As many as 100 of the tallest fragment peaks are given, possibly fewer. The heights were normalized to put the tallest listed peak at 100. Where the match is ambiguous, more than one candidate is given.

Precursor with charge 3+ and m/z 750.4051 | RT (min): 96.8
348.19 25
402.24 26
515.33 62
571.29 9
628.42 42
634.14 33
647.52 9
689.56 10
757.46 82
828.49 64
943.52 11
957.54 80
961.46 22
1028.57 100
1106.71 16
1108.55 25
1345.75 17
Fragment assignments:
y(4): 515.33
y(5): 628.42
y(6): 757.46
y(7): 828.49
y(8): 957.54
y(9): 1028.57
y(12): 1345.75
b(3): 348.19
b(9): 961.46
b(10): 1108.55
Peptide candidates:
- LYAVWAEAGFLAEAELLNLR: very strong
PTMs: none; Molecular formula: C106H161N25O29; Mass error: +1.9 ppm; Matched intensity: 82%; Backbone bonds with an ion: 10 of 19; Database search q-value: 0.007; Protein match: Transketolase (TKT, P29401); Taxon: Homo sapiens; Observed mass: 2248.193 Da; Peptide ends: one end was not made by the enzyme; Order not shown by the fragments: L1-A3, V4-A8, L17-R20

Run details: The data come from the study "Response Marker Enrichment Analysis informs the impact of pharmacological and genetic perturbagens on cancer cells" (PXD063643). Species of origin: Homo sapiens. Experimental condition: strain: MV4-11; material: acute myeloid leukaemia cell line cells; health: acute myeloid leukaemia; extract: phosphopeptide enrichment (TiO2). For digestion, trypsin was used. For these measurements the instrument was Q Exactive.